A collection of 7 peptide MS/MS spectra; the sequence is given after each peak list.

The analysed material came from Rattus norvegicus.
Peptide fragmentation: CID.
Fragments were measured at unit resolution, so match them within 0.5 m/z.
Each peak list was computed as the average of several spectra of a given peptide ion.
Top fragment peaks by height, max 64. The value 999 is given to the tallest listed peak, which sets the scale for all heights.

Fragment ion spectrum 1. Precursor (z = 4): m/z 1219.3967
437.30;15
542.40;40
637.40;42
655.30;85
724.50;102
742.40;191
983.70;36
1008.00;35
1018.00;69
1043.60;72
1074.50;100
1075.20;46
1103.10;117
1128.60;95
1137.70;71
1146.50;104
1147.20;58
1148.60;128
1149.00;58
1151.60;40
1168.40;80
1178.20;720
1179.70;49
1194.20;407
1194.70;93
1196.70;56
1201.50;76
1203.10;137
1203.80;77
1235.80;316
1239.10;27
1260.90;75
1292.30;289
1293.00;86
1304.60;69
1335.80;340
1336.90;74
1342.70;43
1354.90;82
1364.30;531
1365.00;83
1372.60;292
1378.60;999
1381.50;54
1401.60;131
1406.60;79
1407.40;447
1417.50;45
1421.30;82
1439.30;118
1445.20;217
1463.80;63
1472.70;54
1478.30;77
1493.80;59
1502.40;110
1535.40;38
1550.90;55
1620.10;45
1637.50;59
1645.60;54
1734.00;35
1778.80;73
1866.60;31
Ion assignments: [(1148.60, "y10"), (1304.60, "y12"), (1043.60, "y19^2"), (1178.20, "y22^2"), (1235.80, "y23^2"), (1292.30, "y24^2"), (1335.80, "y25^2"), (1364.30, "y26^2"), (1502.40, "y28^2"), (1378.60, "y39^3"), (1407.40, "y40^3"), (1445.20, "y41^3"), (1478.30, "y42^3"), (542.40, "b7"), (655.30, "b8"), (742.40, "b9"), (1103.10, "b23^2"), (1146.50, "b24^2"), (1203.10, "b25^2"), (1260.90, "b26^2"), (1372.60, "y39-H2O^3"), (1401.60, "y40-H2O^3"), (637.40, "b8-H2O"), (724.50, "b9-H2O"), (1137.70, "b24-H2O^2"), (1194.20, "b25-H2O^2")]
Ranked matches:
* GVASGAVLSPPALFGTLVSFYLGSLDPTASQLQVLLGVPVKEGDC[Carbamidomethyl]TSR: fairly confident
Intensity explained: 72%
Backbone bonds with an ion: 13 of 47
From protein: Angiotensinogen (Agt, P01015)
Residues: 117-164
Organism: Rattus norvegicus

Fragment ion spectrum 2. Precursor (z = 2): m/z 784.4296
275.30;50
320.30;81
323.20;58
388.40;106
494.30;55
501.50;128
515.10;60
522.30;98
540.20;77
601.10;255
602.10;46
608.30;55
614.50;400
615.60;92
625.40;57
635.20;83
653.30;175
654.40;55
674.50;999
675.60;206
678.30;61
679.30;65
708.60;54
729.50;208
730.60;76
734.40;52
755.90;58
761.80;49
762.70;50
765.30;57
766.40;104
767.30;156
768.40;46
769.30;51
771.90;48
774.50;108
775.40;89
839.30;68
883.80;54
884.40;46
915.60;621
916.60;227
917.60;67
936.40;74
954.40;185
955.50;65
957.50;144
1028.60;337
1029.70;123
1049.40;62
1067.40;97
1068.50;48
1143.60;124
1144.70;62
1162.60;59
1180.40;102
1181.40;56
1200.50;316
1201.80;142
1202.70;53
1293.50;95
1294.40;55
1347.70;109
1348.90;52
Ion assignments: [(275.30, "y2"), (388.40, "y3"), (501.50, "y4"), (614.50, "y5"), (729.50, "y6"), (915.60, "y7"), (1028.60, "y8"), (515.10, "y8^2"), (1143.60, "y9"), (1200.50, "y10"), (601.10, "y10^2"), (1347.70, "y11"), (674.50, "y11^2"), (755.90, "y12^2"), (540.20, "b5"), (653.30, "b6"), (839.30, "b7"), (954.40, "b8"), (1067.40, "b9"), (1180.40, "b10"), (1293.50, "b11"), (522.30, "b5-H2O"), (635.20, "b6-H2O"), (936.40, "b8-H2O"), (1049.40, "b9-H2O"), (1162.60, "b10-H2O"), (615.60, "y5 iso1"), (654.40, "b6 iso1"), (730.60, "y6 iso1"), (916.60, "y7 iso1"), (955.50, "b8 iso1"), (1029.70, "y8 iso1"), (1068.50, "b9 iso1"), (1144.70, "y9 iso1"), (1181.40, "b10 iso1"), (1294.40, "b11 iso1")]
Ranked matches:
* GYFGDIWDIILKK: confident
Intensity explained: 73%
Backbone bonds with an ion: 11 of 12
From protein: Fatty-acid amide hydrolase 1 (Faah, P97612)
Residues: 525-537
Organism: Rattus norvegicus

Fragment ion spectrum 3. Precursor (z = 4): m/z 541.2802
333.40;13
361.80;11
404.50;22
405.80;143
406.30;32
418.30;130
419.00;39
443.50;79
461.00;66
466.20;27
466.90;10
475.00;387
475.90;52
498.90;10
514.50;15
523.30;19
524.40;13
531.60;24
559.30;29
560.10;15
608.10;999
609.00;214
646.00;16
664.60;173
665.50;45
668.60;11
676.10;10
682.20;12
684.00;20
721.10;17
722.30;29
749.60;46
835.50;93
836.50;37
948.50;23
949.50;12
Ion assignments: [(608.10, "y10^2"), (405.80, "y10^3"), (664.60, "y11^2"), (443.50, "y11^3"), (559.30, "b5"), (722.30, "b6"), (835.50, "b7"), (418.30, "b7^2"), (948.50, "b8"), (475.00, "b8^2 or y12-H2O^3"), (836.50, "b7 iso1"), (949.50, "b8 iso1")]
Ranked matches:
* M[Oxidation]PEANYLLSVSWGYIKFK: fairly confident
Intensity explained: 74%
Backbone bonds with an ion: 4 of 17

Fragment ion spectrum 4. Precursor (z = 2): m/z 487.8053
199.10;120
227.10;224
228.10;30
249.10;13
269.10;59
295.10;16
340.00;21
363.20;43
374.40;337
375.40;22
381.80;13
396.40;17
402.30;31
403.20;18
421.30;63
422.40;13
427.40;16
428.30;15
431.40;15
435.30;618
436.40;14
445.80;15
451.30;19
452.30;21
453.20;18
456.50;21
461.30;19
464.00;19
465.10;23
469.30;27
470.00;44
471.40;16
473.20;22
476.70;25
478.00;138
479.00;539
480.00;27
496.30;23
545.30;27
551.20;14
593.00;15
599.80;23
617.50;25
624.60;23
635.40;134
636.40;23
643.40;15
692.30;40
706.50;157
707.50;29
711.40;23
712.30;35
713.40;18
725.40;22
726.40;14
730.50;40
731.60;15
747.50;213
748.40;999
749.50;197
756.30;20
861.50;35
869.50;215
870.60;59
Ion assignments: [(269.10, "y2"), (635.40, "y5"), (748.40, "y6"), (374.40, "y6^2"), (861.50, "y7"), (227.10, "b2"), (496.30, "b4"), (706.50, "b6"), (869.50, "b7"), (435.30, "b7^2"), (730.50, "y6-H2O"), (199.10, "a2"), (479.00, "parent-H2O^2"), (636.40, "y5 iso1"), (707.50, "b6 iso1"), (731.60, "y6-H2O iso1"), (749.50, "y6 iso1"), (870.60, "b7 iso1")]
Ranked matches:
* ILIRPLYS: confident
Intensity explained: 74%
Backbone bonds with an ion: 6 of 7
From protein: Aspartate aminotransferase, mitochondrial (Got2, P00507)
Residues: 310-317
Organism: Rattus norvegicus

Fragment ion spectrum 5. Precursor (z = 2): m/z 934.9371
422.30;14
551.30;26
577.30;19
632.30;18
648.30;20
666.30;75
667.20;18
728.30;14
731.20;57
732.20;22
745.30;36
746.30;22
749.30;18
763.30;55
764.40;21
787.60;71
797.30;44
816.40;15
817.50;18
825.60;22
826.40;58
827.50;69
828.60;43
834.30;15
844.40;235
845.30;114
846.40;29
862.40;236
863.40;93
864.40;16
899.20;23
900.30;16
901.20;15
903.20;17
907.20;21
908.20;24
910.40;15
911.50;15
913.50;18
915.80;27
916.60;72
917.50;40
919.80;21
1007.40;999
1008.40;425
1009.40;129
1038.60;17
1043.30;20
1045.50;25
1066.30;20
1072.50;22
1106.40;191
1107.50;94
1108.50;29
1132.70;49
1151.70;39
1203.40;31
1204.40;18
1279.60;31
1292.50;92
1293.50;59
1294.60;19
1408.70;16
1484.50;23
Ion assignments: [(551.30, "y4"), (666.30, "y5"), (797.30, "y6"), (1007.40, "y8"), (1106.40, "y9"), (1292.50, "y10"), (577.30, "b5"), (763.30, "b6"), (862.40, "b7"), (1072.50, "b9"), (745.30, "b6-H2O"), (844.40, "b7-H2O"), (667.20, "y5 iso1"), (764.40, "b6 iso1"), (845.30, "b7-H2O iso1"), (863.40, "b7 iso1"), (1008.40, "y8 iso1"), (1107.50, "y9 iso1"), (1293.50, "y10 iso1")]
Ranked matches:
* ITFSQWVPLMDESC[Carbamidomethyl]R: confident
Intensity explained: 68%
Backbone bonds with an ion: 6 of 14
From protein: Bifunctional epoxide hydrolase 2 (Ephx2, P80299)
Residues: 58-72
Organism: Rattus norvegicus

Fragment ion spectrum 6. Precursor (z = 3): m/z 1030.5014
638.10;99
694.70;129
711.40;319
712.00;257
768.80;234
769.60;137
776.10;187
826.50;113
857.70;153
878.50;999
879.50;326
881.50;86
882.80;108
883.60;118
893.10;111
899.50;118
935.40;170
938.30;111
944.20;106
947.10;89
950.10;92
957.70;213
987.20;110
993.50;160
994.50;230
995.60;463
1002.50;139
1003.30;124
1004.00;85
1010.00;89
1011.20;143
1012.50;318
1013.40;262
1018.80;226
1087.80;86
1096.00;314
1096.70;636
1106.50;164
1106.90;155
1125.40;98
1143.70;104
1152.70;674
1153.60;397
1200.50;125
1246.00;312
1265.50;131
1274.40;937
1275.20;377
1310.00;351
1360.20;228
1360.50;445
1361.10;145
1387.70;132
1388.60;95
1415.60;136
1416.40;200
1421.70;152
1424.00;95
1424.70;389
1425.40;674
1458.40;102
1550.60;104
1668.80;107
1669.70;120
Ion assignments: [(878.50, "y7"), (993.50, "y8"), (1421.70, "y12"), (826.50, "y14^2"), (882.80, "y15^2"), (947.10, "y16^2"), (1011.20, "y17^2"), (1096.00, "y19^2"), (1152.70, "y20^2"), (1246.00, "y21^2"), (1274.40, "y22^2"), (1310.00, "y23^2"), (1360.50, "y24^2"), (1424.70, "y25^2"), (899.50, "b8"), (1012.50, "b9"), (1668.80, "b15"), (1106.50, "b20^2"), (1458.40, "b26^2"), (881.50, "b8-H2O"), (994.50, "b9-H2O"), (995.60, "b9-NH3"), (879.50, "y7 iso1"), (1669.70, "b15 iso1")]
Ranked matches:
* LQETAGWLLGQQLDDGSFHDPC[Carbamidomethyl]PVIHR: confident
Intensity explained: 49%
Backbone bonds with an ion: 16 of 26
From protein: Complement C4 (C4, P08649)
Residues: 1095-1121
Organism: Rattus norvegicus

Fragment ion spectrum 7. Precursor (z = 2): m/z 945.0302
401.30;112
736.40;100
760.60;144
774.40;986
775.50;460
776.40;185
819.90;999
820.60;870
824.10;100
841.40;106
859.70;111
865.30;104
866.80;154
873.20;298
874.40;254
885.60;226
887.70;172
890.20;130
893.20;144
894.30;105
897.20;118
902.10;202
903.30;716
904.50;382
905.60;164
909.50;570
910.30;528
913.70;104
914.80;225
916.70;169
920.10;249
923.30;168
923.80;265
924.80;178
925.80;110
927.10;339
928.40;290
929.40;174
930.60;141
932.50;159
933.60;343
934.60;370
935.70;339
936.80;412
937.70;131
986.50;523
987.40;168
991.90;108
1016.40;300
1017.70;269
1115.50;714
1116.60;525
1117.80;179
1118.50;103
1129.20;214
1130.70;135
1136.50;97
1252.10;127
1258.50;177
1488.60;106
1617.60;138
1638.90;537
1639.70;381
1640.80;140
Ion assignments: [(774.40, "y6"), (903.30, "y7"), (1016.40, "y8"), (1258.50, "y10"), (1638.90, "y14"), (819.90, "y14^2"), (986.50, "b9"), (1115.50, "b10"), (1488.60, "b13"), (936.80, "parent-NH3^2"), (775.50, "y6 iso1"), (987.40, "b9 iso1"), (1116.60, "b10 iso1")]
Ranked matches:
* LHPGLLELLEPYLEPR: confident
Intensity explained: 38%
Backbone bonds with an ion: 6 of 15
From protein: Torsin-3A (Tor3a, Q5M936)
Residues: 238-253
Organism: Rattus norvegicus